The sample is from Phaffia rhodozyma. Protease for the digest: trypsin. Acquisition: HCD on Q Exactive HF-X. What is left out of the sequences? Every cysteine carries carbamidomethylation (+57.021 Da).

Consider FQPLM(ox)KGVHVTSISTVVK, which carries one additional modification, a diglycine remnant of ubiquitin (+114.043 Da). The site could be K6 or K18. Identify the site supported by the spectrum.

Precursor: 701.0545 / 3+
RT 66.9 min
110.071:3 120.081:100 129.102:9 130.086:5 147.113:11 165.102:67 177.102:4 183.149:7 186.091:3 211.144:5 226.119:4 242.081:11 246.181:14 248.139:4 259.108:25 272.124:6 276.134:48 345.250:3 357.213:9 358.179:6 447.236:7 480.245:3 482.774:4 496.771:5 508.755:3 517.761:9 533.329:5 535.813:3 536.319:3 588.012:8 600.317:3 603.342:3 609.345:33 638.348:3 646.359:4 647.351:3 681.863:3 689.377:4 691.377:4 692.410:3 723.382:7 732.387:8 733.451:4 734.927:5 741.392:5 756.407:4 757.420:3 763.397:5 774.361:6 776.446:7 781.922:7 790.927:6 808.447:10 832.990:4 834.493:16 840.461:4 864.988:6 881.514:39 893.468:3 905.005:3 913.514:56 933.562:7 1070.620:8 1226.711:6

The modification sits at K6, so the peptide is FQPLM(ox)K(gg)GVHVTSISTVVK. Judged by y1 at 147.113, y2 at 246.181 and y8 at 834.493, the fit is to K6 and not to K18.

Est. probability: 0.99
Matched peaks:
| m/z | ion |
|---|---|
| 110.071 | imm. H |
| 120.081 | imm. F |
| 129.102 | y1-H2O |
| 130.086 | y1-NH3 |
| 147.113 | y1 |
| 183.149 | internal PL-CO |
| 211.144 | internal PL |
| 226.119 | internal QP |
| 246.181 | y2 |
| 248.139 | a2 |
| 259.108 | b2-NH3 |
| 276.134 | b2 |
| 345.250 | y3 |
| 358.179 | internal PLM(ox) |
| 533.329 | y5 |
| 535.813 | y10++ |
| 536.319 | y10++ isotope |
| 600.317 | internal PLM(ox)K(gg) |
| 609.345 | y16+++ |
| 733.451 | y7 |
| 734.927 | y13++ |
| 756.407 | internal PLM(ox)K(gg)GV |
| 776.446 | y14-CH4SO++ |
| 808.447 | y14++ |
| 832.990 | y15-CH4SO++ |
| 834.493 | y8 |
| 864.988 | y15++ |
| 881.514 | y16-CH4SO++ |
| 905.005 | y16-NH3++ |
| 913.514 | y16++ |
| 933.562 | y9 |
| 1070.620 | y10 |
| 1226.711 | y12 |